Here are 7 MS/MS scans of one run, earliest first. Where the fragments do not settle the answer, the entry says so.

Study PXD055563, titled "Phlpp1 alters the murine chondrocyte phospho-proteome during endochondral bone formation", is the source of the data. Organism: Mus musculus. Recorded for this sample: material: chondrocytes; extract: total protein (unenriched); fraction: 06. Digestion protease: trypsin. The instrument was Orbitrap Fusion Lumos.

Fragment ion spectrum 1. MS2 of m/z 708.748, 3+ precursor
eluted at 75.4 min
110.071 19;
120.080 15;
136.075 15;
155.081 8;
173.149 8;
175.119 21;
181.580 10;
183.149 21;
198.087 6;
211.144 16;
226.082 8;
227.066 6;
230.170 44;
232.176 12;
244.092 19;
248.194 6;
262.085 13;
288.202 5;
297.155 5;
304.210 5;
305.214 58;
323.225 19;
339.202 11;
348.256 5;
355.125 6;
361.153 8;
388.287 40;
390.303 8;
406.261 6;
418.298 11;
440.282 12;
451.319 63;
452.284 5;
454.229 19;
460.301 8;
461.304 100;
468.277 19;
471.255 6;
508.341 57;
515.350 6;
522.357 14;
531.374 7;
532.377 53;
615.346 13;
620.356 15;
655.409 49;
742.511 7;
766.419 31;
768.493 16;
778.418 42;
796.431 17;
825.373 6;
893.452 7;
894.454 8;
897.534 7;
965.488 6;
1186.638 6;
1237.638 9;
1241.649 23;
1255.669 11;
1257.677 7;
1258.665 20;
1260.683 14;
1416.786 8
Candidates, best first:
  VK(+304.21)PLQDQNELFGK(+304.21) - almost certain, 99%
Mods: a TMTpro tag on K2 and a TMTpro tag on K13 | Chemical formula: C84[13C]14H160N20[15N]4O27 | Backbone bonds with an ion: 7 of 12 | From protein: Splicing factor 3A subunit 3 (Sf3a3, Q9D554)
Peak identities:
110.071 19 [?];
120.080 15 [Imm-F];
136.075 15 [?];
155.081 8 [?];
173.149 8 [?];
175.119 21 [?];
181.580 10 [?];
183.149 21 [?];
198.087 6 [?];
211.144 16 [?];
226.082 8 [?];
227.066 6 [?];
230.170 44 [?];
232.176 12 [?];
244.092 19 [?];
248.194 6 [?];
262.085 13 [?];
288.202 5 [?];
297.155 5 [?];
304.210 5 [?];
305.214 58 [cleaved tag];
323.225 19 [?];
339.202 11 [internal PLQ];
348.256 5 [?];
355.125 6 [?];
361.153 8 [?];
388.287 40 [?];
390.303 8 [?];
406.261 6 [?];
418.298 11 [?];
440.282 12 [?];
451.319 63 [y1];
452.284 5 [?];
454.229 19 [internal PLQD];
460.301 8 [?];
461.304 100 [?];
468.277 19 [?];
471.255 6 [?];
508.341 57 [y2];
515.350 6 [b2-NH3];
522.357 14 [?];
531.374 7 [?];
532.377 53 [b2];
615.346 13 [?];
620.356 15 [?];
655.409 49 [y3];
742.511 7 [b4];
766.419 31 [?];
768.493 16 [y4];
778.418 42 [?];
796.431 17 [?];
825.373 6 [?];
893.452 7 [?];
894.454 8 [?];
897.534 7 [y5];
965.488 6 [?];
1186.638 6 [?];
1237.638 9 [y8-NH3];
1241.649 23 [?];
1255.669 11 [?];
1257.677 7 [?];
1258.665 20 [?];
1260.683 14 [?];
1416.786 8 [?]

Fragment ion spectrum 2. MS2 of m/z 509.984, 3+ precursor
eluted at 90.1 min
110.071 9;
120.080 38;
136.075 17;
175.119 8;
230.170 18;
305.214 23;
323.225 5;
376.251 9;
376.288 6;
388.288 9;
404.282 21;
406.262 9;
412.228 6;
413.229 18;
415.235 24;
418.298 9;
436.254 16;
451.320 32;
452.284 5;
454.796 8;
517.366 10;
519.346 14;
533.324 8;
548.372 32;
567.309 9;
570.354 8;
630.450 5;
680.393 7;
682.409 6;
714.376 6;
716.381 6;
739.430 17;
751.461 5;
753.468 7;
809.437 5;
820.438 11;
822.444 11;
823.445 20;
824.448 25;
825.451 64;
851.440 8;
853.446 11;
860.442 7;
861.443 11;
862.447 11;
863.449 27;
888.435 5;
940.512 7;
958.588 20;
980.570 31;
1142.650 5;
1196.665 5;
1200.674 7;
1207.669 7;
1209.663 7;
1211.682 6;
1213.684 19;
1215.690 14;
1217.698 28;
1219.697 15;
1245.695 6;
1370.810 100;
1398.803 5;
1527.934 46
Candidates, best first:
  (+304.21)-VLLGVGDPK(+304.21), carrying a sodium ion in place of a proton (+21.982 Da) at an undetermined site - highly likely, 90%
From protein: Nucleolar protein 56 (Nop56, Q9D6Z1)
Peak identities:
110.071 9 [?];
120.080 38 [?];
136.075 17 [?];
175.119 8 [?];
230.170 18 [?];
305.214 23 [cleaved tag];
323.225 5 [?];
376.251 9 [?];
376.288 6 [a1];
388.288 9 [?];
404.282 21 [b1];
406.262 9 [?];
412.228 6 [?];
413.229 18 [?];
415.235 24 [?];
418.298 9 [?];
436.254 16 [?];
451.320 32 [y1];
452.284 5 [?];
454.796 8 [?];
517.366 10 [b2];
519.346 14 [?];
533.324 8 [?];
548.372 32 [y2];
567.309 9 [?];
570.354 8 [?];
630.450 5 [b3];
680.393 7 [?];
682.409 6 [?];
714.376 6 [?];
716.381 6 [?];
739.430 17 [?];
751.461 5 [?];
753.468 7 [?];
809.437 5 [?];
820.438 11 [?];
822.444 11 [?];
823.445 20 [?];
824.448 25 [y5-NH3];
825.451 64 [?];
851.440 8 [?];
853.446 11 [?];
860.442 7 [?];
861.443 11 [?];
862.447 11 [?];
863.449 27 [?];
888.435 5 [?];
940.512 7 [?];
958.588 20 [?];
980.570 31 [b7];
1142.650 5 [?];
1196.665 5 [?];
1200.674 7 [?];
1207.669 7 [?];
1209.663 7 [?];
1211.682 6 [?];
1213.684 19 [?];
1215.690 14 [?];
1217.698 28 [?];
1219.697 15 [?];
1245.695 6 [?];
1370.810 100 [?];
1398.803 5 [?];
1527.934 46 [parent]

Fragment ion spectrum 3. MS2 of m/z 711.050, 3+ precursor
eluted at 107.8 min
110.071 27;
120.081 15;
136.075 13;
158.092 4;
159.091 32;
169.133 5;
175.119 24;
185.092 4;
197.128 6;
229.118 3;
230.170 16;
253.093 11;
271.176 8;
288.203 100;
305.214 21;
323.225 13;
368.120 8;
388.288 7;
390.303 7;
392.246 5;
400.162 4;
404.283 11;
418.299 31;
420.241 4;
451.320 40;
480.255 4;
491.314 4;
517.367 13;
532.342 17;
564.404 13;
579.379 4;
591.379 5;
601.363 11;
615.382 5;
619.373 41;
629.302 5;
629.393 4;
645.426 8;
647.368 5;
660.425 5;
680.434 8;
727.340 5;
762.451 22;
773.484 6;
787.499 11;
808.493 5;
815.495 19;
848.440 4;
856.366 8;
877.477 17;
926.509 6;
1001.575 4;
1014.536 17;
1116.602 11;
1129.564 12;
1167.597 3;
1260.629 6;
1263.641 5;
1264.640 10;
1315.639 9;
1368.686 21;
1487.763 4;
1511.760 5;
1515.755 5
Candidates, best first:
  (+304.21)-LNSPVWDHDFVLDIR isolated at M+1 - almost certain, 99%
Mods: a TMTpro tag on the N-terminus | Chemical formula: C92[13C]7H149N23[15N]2O27 | Backbone bonds with an ion: 11 of 14 | From protein: UDP-glucose:glycoprotein glucosyltransferase 1 (Uggt2, E9Q4X2)
Peak identities:
110.071 27 [Imm-H];
120.081 15 [Imm-F];
136.075 13 [?];
158.092 4 [y1-NH3];
159.091 32 [Imm-W];
169.133 5 [internal PV-CO];
175.119 24 [y1];
185.092 4 [internal SP];
197.128 6 [internal PV];
229.118 3 [internal LD];
230.170 16 [?];
253.093 11 [internal DH];
271.176 8 [y2-NH3];
288.203 100 [y2];
305.214 21 [cleaved tag];
323.225 13 [?];
368.120 8 [internal DHD];
388.288 7 [?];
390.303 7 [a1];
392.246 5 [?];
400.162 4 [internal HDF];
404.283 11 [?];
418.299 31 [b1];
420.241 4 [?];
451.320 40 [?];
480.255 4 [?];
491.314 4 [?];
517.367 13 [?];
532.342 17 [b2];
564.404 13 [?];
579.379 4 [?];
591.379 5 [a3];
601.363 11 [b3-H2O];
615.382 5 [y5];
619.373 41 [b3];
629.302 5 [?];
629.393 4 [?];
645.426 8 [?];
647.368 5 [?];
660.425 5 [?];
680.434 8 [?];
727.340 5 [?];
762.451 22 [y6];
773.484 6 [?];
787.499 11 [a5];
808.493 5 [?];
815.495 19 [b5];
848.440 4 [?];
856.366 8 [?];
877.477 17 [y7];
926.509 6 [?];
1001.575 4 [b6];
1014.536 17 [y8];
1116.602 11 [b7];
1129.564 12 [y9];
1167.597 3 [?];
1260.629 6 [?];
1263.641 5 [?];
1264.640 10 [?];
1315.639 9 [y10];
1368.686 21 [b9];
1487.763 4 [a10];
1511.760 5 [y12];
1515.755 5 [b10]

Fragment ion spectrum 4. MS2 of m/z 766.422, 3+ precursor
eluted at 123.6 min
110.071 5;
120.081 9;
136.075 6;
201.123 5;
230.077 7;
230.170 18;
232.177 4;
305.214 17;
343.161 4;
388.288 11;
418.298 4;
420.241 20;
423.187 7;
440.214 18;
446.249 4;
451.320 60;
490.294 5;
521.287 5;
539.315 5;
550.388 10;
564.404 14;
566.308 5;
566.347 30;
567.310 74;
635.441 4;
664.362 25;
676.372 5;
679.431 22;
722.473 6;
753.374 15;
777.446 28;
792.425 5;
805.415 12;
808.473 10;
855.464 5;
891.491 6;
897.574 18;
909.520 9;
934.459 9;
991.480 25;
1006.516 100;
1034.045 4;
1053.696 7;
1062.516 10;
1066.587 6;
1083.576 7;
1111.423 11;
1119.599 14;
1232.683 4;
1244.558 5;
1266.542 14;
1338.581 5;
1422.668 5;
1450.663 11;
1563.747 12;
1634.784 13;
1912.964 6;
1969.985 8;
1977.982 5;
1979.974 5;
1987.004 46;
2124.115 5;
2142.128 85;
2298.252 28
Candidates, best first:
  (+304.21)-SETSGSFEDALLAIVK(+304.21) plus a sodium ion in place of a proton (+21.982 Da), site not determined - about even, 40%
Peak identities:
110.071 5 [?];
120.081 9 [Imm-F];
136.075 6 [?];
201.123 5 [?];
230.077 7 [?];
230.170 18 [?];
232.177 4 [?];
305.214 17 [cleaved tag];
343.161 4 [?];
388.288 11 [?];
418.298 4 [?];
420.241 20 [?];
423.187 7 [?];
440.214 18 [?];
446.249 4 [?];
451.320 60 [y1];
490.294 5 [?];
521.287 5 [b2];
539.315 5 [?];
550.388 10 [y2];
564.404 14 [?];
566.308 5 [?];
566.347 30 [?];
567.310 74 [?];
635.441 4 [?];
664.362 25 [?];
676.372 5 [?];
679.431 22 [?];
722.473 6 [?];
753.374 15 [?];
777.446 28 [?];
792.425 5 [?];
805.415 12 [?];
808.473 10 [?];
855.464 5 [?];
891.491 6 [?];
897.574 18 [?];
909.520 9 [?];
934.459 9 [?];
991.480 25 [?];
1006.516 100 [?];
1034.045 4 [?];
1053.696 7 [?];
1062.516 10 [?];
1066.587 6 [?];
1083.576 7 [?];
1111.423 11 [?];
1119.599 14 [?];
1232.683 4 [?];
1244.558 5 [?];
1266.542 14 [b9];
1338.581 5 [?];
1422.668 5 [a11];
1450.663 11 [b11];
1563.747 12 [b12];
1634.784 13 [b13];
1912.964 6 [?];
1969.985 8 [?];
1977.982 5 [?];
1979.974 5 [?];
1987.004 46 [?];
2124.115 5 [?];
2142.128 85 [?];
2298.252 28 [?]

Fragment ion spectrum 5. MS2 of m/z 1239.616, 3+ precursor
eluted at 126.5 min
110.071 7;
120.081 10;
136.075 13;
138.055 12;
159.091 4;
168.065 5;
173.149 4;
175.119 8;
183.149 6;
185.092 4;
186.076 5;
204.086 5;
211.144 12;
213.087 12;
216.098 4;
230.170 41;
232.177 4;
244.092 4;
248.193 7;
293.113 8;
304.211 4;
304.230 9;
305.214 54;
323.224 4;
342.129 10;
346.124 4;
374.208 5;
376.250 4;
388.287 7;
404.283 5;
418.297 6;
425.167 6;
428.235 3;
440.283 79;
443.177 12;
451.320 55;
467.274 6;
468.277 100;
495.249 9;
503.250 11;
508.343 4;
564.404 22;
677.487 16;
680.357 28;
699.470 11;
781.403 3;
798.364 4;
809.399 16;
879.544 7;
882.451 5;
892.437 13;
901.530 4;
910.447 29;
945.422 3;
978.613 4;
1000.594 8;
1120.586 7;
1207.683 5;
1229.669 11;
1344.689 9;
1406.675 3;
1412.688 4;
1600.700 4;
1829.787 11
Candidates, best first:
  (+304.21)-YPDETPLYEIFSQENLEDNDVSDILK(+304.21), carrying a sodium ion in place of a proton (+21.982 Da) at an undetermined site - highly likely, 90%
From protein: RWD domain-containing protein 1 (Rwdd1, Q9CQK7)
Peak identities:
110.071 7 [?];
120.081 10 [Imm-F];
136.075 13 [Imm-Y];
138.055 12 [?];
159.091 4 [?];
168.065 5 [?];
173.149 4 [?];
175.119 8 [?];
183.149 6 [internal PL-CO];
185.092 4 [internal PD-CO];
186.076 5 [?];
204.086 5 [?];
211.144 12 [internal PL];
213.087 12 [internal PD];
216.098 4 [internal SQ];
230.170 41 [?];
232.177 4 [?];
244.092 4 [internal EN];
248.193 7 [?];
293.113 8 [internal YE];
304.211 4 [?];
304.230 9 [?];
305.214 54 [cleaved tag];
323.224 4 [?];
342.129 10 [internal PDE];
346.124 4 [internal DET];
374.208 5 [internal PLY];
376.250 4 [?];
388.287 7 [?];
404.283 5 [?];
418.297 6 [?];
425.167 6 [?];
428.235 3 [?];
440.283 79 [?];
443.177 12 [internal PDET];
451.320 55 [y1];
467.274 6 [?];
468.277 100 [b1];
495.249 9 [?];
503.250 11 [internal PLYE];
508.343 4 [?];
564.404 22 [y2];
677.487 16 [y3];
680.357 28 [b3];
699.470 11 [?];
781.403 3 [a4];
798.364 4 [?];
809.399 16 [b4];
879.544 7 [y5];
882.451 5 [a5];
892.437 13 [b5-H2O];
901.530 4 [?];
910.447 29 [b5];
945.422 3 [?];
978.613 4 [y6];
1000.594 8 [?];
1120.586 7 [b7];
1207.683 5 [?];
1229.669 11 [y8];
1344.689 9 [y9];
1406.675 3 [?];
1412.688 4 [b9];
1600.700 4 [?];
1829.787 11 [?]

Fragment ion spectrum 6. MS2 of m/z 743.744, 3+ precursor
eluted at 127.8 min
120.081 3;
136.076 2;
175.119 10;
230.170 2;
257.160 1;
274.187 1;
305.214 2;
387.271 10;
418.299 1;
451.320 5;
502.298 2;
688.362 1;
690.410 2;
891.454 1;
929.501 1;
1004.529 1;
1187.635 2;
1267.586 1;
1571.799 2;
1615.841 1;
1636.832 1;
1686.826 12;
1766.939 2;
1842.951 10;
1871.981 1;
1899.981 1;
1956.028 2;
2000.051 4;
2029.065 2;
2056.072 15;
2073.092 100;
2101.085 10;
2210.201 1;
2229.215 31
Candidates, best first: unassigned

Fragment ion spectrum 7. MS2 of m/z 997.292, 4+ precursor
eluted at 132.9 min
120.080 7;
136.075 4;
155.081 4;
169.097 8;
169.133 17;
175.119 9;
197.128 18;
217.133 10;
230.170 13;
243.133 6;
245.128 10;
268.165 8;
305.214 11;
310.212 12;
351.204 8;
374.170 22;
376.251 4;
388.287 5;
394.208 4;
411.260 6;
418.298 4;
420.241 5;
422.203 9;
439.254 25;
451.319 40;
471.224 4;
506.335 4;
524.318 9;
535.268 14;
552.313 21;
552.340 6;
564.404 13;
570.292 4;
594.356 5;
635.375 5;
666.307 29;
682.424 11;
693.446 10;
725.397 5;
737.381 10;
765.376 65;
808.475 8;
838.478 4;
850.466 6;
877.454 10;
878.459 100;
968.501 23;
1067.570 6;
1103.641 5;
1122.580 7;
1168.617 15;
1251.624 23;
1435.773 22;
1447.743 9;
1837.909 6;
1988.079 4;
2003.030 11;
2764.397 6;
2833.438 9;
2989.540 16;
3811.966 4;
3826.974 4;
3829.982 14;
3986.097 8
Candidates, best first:
  (+304.21)-DDMVLPFEPVPVLEIPGIGN(+0.98)LPAVTVC(+57.02)DELK(+304.21) - more likely than not, 70%
  (+304.21)-DDMVLPFEPVPVLEIPGIGNLPAVTVC(+57.02)DELK(+304.21) isolated at M+1 - less likely, 20%
Deamidation and a 13C precursor both add about 1 Da.
From protein: Leucine--tRNA ligase, cytoplasmic (Lars1, Q8BMJ2)
Peak identities under the best match:
120.080 7 [Imm-F];
136.075 4 [?];
155.081 4 [internal PG];
169.097 8 [internal PA];
169.133 17 [internal PV-CO];
175.119 9 [?];
197.128 18 [internal PV];
217.133 10 [internal PF-CO];
230.170 13 [?];
243.133 6 [internal LE];
245.128 10 [internal PF];
268.165 8 [internal IPG];
305.214 11 [cleaved tag];
310.212 12 [internal VLP];
351.204 8 [?];
374.170 22 [internal PFE];
376.251 4 [?];
388.287 5 [?];
394.208 4 [?];
411.260 6 [?];
418.298 4 [?];
420.241 5 [b1];
422.203 9 [?];
439.254 25 [internal PVLE];
451.319 40 [y1];
471.224 4 [internal PFEP];
506.335 4 [internal PVPVL];
524.318 9 [?];
535.268 14 [b2];
552.313 21 [?];
552.340 6 [internal PVLEI];
564.404 13 [y2];
570.292 4 [internal PFEPV];
594.356 5 [?];
635.375 5 [internal PVPVLE];
666.307 29 [b3];
682.424 11 [?];
693.446 10 [y3];
725.397 5 [?];
737.381 10 [a4];
765.376 65 [b4];
808.475 8 [y4];
838.478 4 [?];
850.466 6 [a5];
877.454 10 [?];
878.459 100 [b5];
968.501 23 [y5];
1067.570 6 [y6];
1103.641 5 [?];
1122.580 7 [b7];
1168.617 15 [y7];
1251.624 23 [b8];
1435.773 22 [y10];
1447.743 9 [b10];
1837.909 6 [?];
1988.079 4 [y16];
2003.030 11 [?];
2764.397 6 [?];
2833.438 9 [?];
2989.540 16 [?];
3811.966 4 [?];
3826.974 4 [?];
3829.982 14 [?];
3986.097 8 [?]